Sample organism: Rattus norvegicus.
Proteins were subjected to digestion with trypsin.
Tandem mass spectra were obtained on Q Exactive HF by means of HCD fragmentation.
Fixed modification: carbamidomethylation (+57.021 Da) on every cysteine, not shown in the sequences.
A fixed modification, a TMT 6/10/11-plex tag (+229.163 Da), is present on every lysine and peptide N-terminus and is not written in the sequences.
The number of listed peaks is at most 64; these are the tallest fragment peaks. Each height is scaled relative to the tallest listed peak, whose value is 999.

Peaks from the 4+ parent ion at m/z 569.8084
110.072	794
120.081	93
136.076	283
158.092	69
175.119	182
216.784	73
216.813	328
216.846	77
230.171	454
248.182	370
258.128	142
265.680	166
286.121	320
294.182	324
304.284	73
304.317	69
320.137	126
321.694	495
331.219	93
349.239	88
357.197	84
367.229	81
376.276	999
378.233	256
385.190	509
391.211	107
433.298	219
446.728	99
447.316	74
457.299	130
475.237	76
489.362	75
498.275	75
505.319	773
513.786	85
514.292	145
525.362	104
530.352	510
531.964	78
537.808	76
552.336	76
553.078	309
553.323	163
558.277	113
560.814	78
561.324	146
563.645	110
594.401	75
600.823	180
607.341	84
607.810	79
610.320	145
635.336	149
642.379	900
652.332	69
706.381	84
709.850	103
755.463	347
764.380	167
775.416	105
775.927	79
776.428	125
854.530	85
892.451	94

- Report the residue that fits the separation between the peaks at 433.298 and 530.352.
  The match is proline (P): gap 97.054, residue mass 97.053.

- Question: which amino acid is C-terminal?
  That is lysine (K).

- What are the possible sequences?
  HEGGPGQGPSVEGLNTPGK
Match probability: 99%
Competing matches: none in contention

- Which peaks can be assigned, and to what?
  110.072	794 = Imm-H
120.081	93 = unassigned
136.076	283 = unassigned
158.092	69 = unassigned
175.119	182 = unassigned
216.784	73 = unassigned
216.813	328 = unassigned
216.846	77 = unassigned
230.171	454 = intact tag
248.182	370 = unassigned
258.128	142 = unassigned
265.680	166 = y3++
286.121	320 = unassigned
294.182	324 = unassigned
304.284	73 = unassigned
304.317	69 = unassigned
320.137	126 = unassigned
321.694	495 = unassigned
331.219	93 = unassigned
349.239	88 = unassigned
357.197	84 = unassigned
367.229	81 = b1+
376.276	999 = y1+
378.233	256 = unassigned
385.190	509 = unassigned
391.211	107 = unassigned
433.298	219 = y2+
446.728	99 = b7++
447.316	74 = unassigned
457.299	130 = unassigned
475.237	76 = b8++
489.362	75 = unassigned
498.275	75 = unassigned
505.319	773 = unassigned
513.786	85 = y8-H2O++
514.292	145 = y8-NH3++
525.362	104 = unassigned
530.352	510 = y3+
531.964	78 = unassigned
537.808	76 = unassigned
552.336	76 = unassigned
553.078	309 = unassigned
553.323	163 = unassigned
558.277	113 = b10-H2O++
560.814	78 = unassigned
561.324	146 = unassigned
563.645	110 = unassigned
594.401	75 = unassigned
600.823	180 = unassigned
607.341	84 = y10-NH3++
607.810	79 = b11-H2O++
610.320	145 = b4+
635.336	149 = unassigned
642.379	900 = unassigned
652.332	69 = unassigned
706.381	84 = unassigned
709.850	103 = b13++
755.463	347 = unassigned
764.380	167 = b6+
775.416	105 = unassigned
775.927	79 = unassigned
776.428	125 = y14-H2O++
854.530	85 = unassigned
892.451	94 = b7+

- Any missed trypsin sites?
  It has none.

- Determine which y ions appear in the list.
  y1, y2 and y3.